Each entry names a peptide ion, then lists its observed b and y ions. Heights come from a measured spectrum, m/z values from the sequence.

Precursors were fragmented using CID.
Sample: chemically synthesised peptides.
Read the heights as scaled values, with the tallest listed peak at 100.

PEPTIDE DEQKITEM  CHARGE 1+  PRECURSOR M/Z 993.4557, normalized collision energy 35
ion at 373.135, 14 b3 | ion at 380.149, 1 y3 | ion at 493.233, 1 y4 | ion at 501.230, 24 b4 | ion at 614.314, 100 b5 | ion at 621.328, 12 y5 | ion at 715.362, 38 b6 | ion at 749.386, 13 y6
ion at 844.405, 79 b7 | ion at 878.429, 13 y7

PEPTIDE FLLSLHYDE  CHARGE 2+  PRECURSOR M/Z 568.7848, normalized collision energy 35
ion at 261.160, 33 b2 | ion at 263.087, 2 y2 | ion at 338.650, 1 y5++ | ion at 356.213, 1 b6++ | ion at 374.244, 8 b3 | ion at 382.167, 1 y6++ | ion at 426.151, 3 y3 | ion at 437.745, 1 b7++
ion at 438.709, 7 y7++ | ion at 461.276, 3 b4 | ion at 495.251, 8 y8++ | ion at 495.258, 8 b8++ | ion at 563.210, 1 y4 | ion at 574.360, 1 b5 | ion at 676.294, 8 y5 | ion at 711.419, 5 b6
ion at 763.326, 41 y6 | ion at 874.482, 3 b7 | ion at 876.410, 100 y7 | ion at 989.494, 15 y8 | ion at 989.509, 15 b8

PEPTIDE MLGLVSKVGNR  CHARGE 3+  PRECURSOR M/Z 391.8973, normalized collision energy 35
ion at 175.119, 1 y1 | ion at 223.130, 1 y4++ | ion at 245.132, 13 b2 | ion at 287.177, 1 y5++ | ion at 289.162, 1 y2 | ion at 302.153, 1 b3 | ion at 330.693, 2 y6++ | ion at 346.183, 2 y3
ion at 365.220, 1 b7++ | ion at 380.227, 8 y7++ | ion at 415.237, 2 b4 | ion at 436.769, 2 y8++ | ion at 443.265, 1 b9++ | ion at 445.252, 2 y4 | ion at 465.280, 100 y9++ | ion at 500.286, 1 b10++
ion at 514.306, 1 b5 | ion at 521.822, 69 y10++ | ion at 573.347, 1 y5 | ion at 601.338, 1 b6 | ion at 660.379, 1 y6 | ion at 729.433, 1 b7 | ion at 759.447, 1 y7 | ion at 828.501, 1 b8
ion at 872.531, 1 y8 | ion at 885.523, 1 b9 | ion at 929.553, 1 y9

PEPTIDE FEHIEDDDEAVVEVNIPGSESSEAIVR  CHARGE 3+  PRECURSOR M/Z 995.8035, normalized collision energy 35
ion at 337.695, 1 y6++ | ion at 387.271, 1 y3 | ion at 414.177, 3 b3 | ion at 458.309, 4 y4 | ion at 489.249, 1 y9++ | ion at 501.196, 2 b8++ | ion at 527.261, 4 b4 | ion at 565.717, 2 b9++
ion at 566.286, 18 y11++ | ion at 587.351, 5 y5 | ion at 601.236, 3 b10++ | ion at 622.828, 5 y12++ | ion at 650.770, 6 b11++ | ion at 656.304, 7 b5 | ion at 674.383, 3 y6 | ion at 679.849, 5 y13++
ion at 700.304, 8 b12++ | ion at 729.383, 3 y14++ | ion at 761.415, 7 y7 | ion at 764.826, 6 b13++ | ion at 771.331, 7 b6 | ion at 793.905, 7 y15++ | ion at 814.360, 7 b14++ | ion at 843.439, 6 y16++
ion at 871.381, 12 b15++ | ion at 890.458, 12 y8 | ion at 927.923, 61 b16++ | ion at 928.492, 30 y18++ | ion at 976.450, 11 b17++ | ion at 977.490, 79 y9 | ion at 1001.385, 3 b8 | ion at 1004.960, 4 b18++
ion at 1034.511, 5 y10 | ion at 1048.476, 7 b19++ | ion at 1050.526, 3 y20++ | ion at 1112.998, 6 b20++ | ion at 1130.427, 7 b9 | ion at 1131.564, 100 y11 | ion at 1156.514, 5 b21++ | ion at 1165.553, 6 y22++
ion at 1200.030, 3 b22++ | ion at 1201.464, 5 b10 | ion at 1244.648, 6 y12 | ion at 1264.551, 4 b23++ | ion at 1286.617, 9 y24++ | ion at 1300.070, 12 b24++ | ion at 1300.533, 12 b11 | ion at 1355.146, 9 y25++
ion at 1356.612, 13 b25++ | ion at 1358.691, 10 y13 | ion at 1399.601, 7 b12 | ion at 1419.667, 5 y26++ | ion at 1457.759, 2 y14 | ion at 1528.644, 2 b13 | ion at 1586.802, 1 y15 | ion at 1627.712, 1 b14
ion at 1685.870, 1 y16 | ion at 1741.755, 1 b15 | ion at 1784.939, 1 y17 | ion at 1854.839, 6 b16 | ion at 1855.976, 5 y18

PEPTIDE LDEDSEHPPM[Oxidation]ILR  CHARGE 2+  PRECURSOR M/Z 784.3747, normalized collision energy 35
ion at 229.118, 1 b2 | ion at 288.203, 1 y2 | ion at 358.161, 1 b3 | ion at 371.718, 2 y6++ | ion at 401.287, 1 y3 | ion at 413.664, 1 b7++ | ion at 440.247, 4 y7++ | ion at 473.188, 3 b4
ion at 504.768, 1 y8++ | ion at 510.717, 1 b9++ | ion at 548.284, 13 y9++ | ion at 548.323, 13 y4 | ion at 560.220, 1 b5 | ion at 584.235, 1 b10++ | ion at 605.798, 7 y10++ | ion at 640.777, 1 b11++
ion at 645.375, 6 y5 | ion at 670.319, 34 y11++ | ion at 689.262, 4 b6 | ion at 697.319, 1 b12++ | ion at 727.833, 3 y12++ | ion at 742.428, 100 y6 | ion at 826.321, 59 b7 | ion at 879.487, 16 y7
ion at 923.374, 4 b8 | ion at 1008.530, 2 y8 | ion at 1020.427, 1 b9 | ion at 1095.562, 3 y9 | ion at 1167.462, 1 b10 | ion at 1210.589, 1 y10 | ion at 1280.546, 1 b11 | ion at 1393.630, 4 b12
ion at 1454.658, 1 y12

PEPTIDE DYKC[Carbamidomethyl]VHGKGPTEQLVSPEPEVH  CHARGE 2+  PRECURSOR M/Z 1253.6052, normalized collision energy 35
ion at 384.188, 1 y3 | ion at 407.193, 1 b3 | ion at 481.241, 28 y4 | ion at 567.223, 3 b4 | ion at 610.283, 1 y5 | ion at 622.298, 1 b11++ | ion at 632.314, 1 y11++ | ion at 666.292, 5 b5
ion at 682.838, 1 y12++ | ion at 707.336, 26 y6 | ion at 731.365, 1 y13++ | ion at 750.849, 1 b13++ | ion at 794.368, 45 y7 | ion at 803.350, 28 b6 | ion at 807.391, 1 b14++ | ion at 823.923, 1 y15++
ion at 852.434, 1 y16++ | ion at 856.925, 3 b15++ | ion at 860.372, 9 b7 | ion at 893.436, 8 y8 | ion at 900.441, 1 b16++ | ion at 920.963, 3 y17++ | ion at 948.967, 1 b17++ | ion at 970.497, 5 y18++
ion at 988.467, 31 b8 | ion at 1006.520, 10 y9 | ion at 1013.489, 11 b18++ | ion at 1045.488, 7 b9 | ion at 1050.513, 13 y19++ | ion at 1062.015, 1 b19++ | ion at 1114.560, 11 y20++ | ion at 1126.536, 28 b20++
ion at 1134.579, 6 y10 | ion at 1142.541, 1 b10 | ion at 1176.070, 100 b21++ | ion at 1196.092, 81 y21++ | ion at 1243.589, 1 b11 | ion at 1263.622, 1 y11 | ion at 1364.669, 2 y12 | ion at 1372.631, 16 b12
ion at 1461.722, 12 y13 | ion at 1500.690, 12 b13 | ion at 1518.743, 42 y14 | ion at 1613.774, 13 b14 | ion at 1646.838, 8 y15 | ion at 1703.860, 34 y16 | ion at 1712.842, 69 b15 | ion at 1799.875, 29 b16
ion at 1840.919, 14 y17 | ion at 1896.927, 1 b17 | ion at 1939.987, 2 y18

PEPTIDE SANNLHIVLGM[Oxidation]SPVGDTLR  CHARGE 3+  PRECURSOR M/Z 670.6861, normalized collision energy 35
ion at 195.129, 1 y3++ | ion at 273.119, 1 b3 | ion at 281.153, 1 y5++ | ion at 288.203, 2 y2 | ion at 319.156, 1 b6++ | ion at 379.214, 54 y7++ | ion at 387.162, 2 b4 | ion at 389.251, 11 y3
ion at 422.730, 27 y8++ | ion at 425.233, 2 b8++ | ion at 481.775, 11 b9++ | ion at 496.247, 16 y9++ | ion at 500.246, 5 b5 | ion at 504.278, 8 y4 | ion at 510.285, 8 b10++ | ion at 524.758, 35 y10++
ion at 561.299, 61 y5 | ion at 581.300, 47 y11++ | ion at 583.803, 22 b11++ | ion at 627.319, 78 b12++ | ion at 630.834, 6 y12++ | ion at 637.305, 5 b6 | ion at 660.367, 18 y6 | ion at 675.845, 2 b13++
ion at 687.376, 3 y13++ | ion at 725.380, 25 b14++ | ion at 750.389, 8 b7 | ion at 753.890, 7 b15++ | ion at 755.906, 7 y14++ | ion at 757.420, 100 y7 | ion at 811.404, 25 b16++ | ion at 812.448, 6 y15++
ion at 844.452, 40 y8 | ion at 849.458, 44 b8 | ion at 861.928, 4 b17++ | ion at 869.469, 2 y16++ | ion at 918.470, 8 b18++ | ion at 926.491, 13 y17++ | ion at 962.542, 56 b9 | ion at 991.488, 4 y9
ion at 1019.563, 11 b10 | ion at 1048.509, 10 y10 | ion at 1161.593, 3 y11 | ion at 1166.599, 10 b11 | ion at 1253.631, 16 b12 | ion at 1260.662, 1 y12 | ion at 1373.746, 1 y13 | ion at 1449.752, 1 b14

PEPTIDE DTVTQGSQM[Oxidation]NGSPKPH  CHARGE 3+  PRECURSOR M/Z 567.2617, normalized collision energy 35
ion at 191.116, 1 y3++ | ion at 217.082, 6 b2 | ion at 239.642, 1 y4++ | ion at 253.130, 3 y2 | ion at 283.158, 1 y5++ | ion at 311.669, 1 y6++ | ion at 316.150, 5 b3 | ion at 368.690, 2 y7++
ion at 381.224, 2 y3 | ion at 417.198, 11 b4 | ion at 442.208, 3 y8++ | ion at 478.277, 6 y4 | ion at 506.237, 5 y9++ | ion at 545.257, 11 b5 | ion at 549.753, 23 y10++ | ion at 565.309, 1 y5
ion at 578.264, 77 y11++ | ion at 602.278, 3 b6 | ion at 622.331, 2 y6 | ion at 642.294, 28 y12++ | ion at 689.310, 1 b7 | ion at 692.817, 100 y13++ | ion at 736.374, 1 y7 | ion at 742.352, 62 y14++
ion at 772.854, 1 b15++ | ion at 792.875, 1 y15++ | ion at 817.369, 1 b8 | ion at 883.409, 1 y8 | ion at 964.404, 1 b9 | ion at 1078.447, 1 b10 | ion at 1135.468, 1 b11 | ion at 1155.521, 1 y11
ion at 1222.500, 1 b12

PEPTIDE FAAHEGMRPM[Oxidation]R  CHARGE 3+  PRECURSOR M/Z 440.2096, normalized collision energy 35
ion at 175.119, 8 y1 | ion at 210.107, 1 y3++ | ion at 214.108, 1 b4++ | ion at 219.113, 17 b2 | ion at 288.158, 1 y4++ | ion at 290.150, 4 b3 | ion at 307.140, 1 b6++ | ion at 353.678, 2 y5++
ion at 382.189, 10 y6++ | ion at 419.207, 100 y3 | ion at 427.209, 6 b4 | ion at 446.710, 5 y7++ | ion at 515.240, 29 y8++ | ion at 550.758, 72 y9++ | ion at 556.251, 4 b5 | ion at 572.755, 2 b10++
ion at 575.308, 2 y4 | ion at 586.277, 17 y10++ | ion at 613.273, 1 b6 | ion at 706.349, 1 y5 | ion at 744.313, 1 b7 | ion at 763.370, 1 y6 | ion at 997.467, 1 b9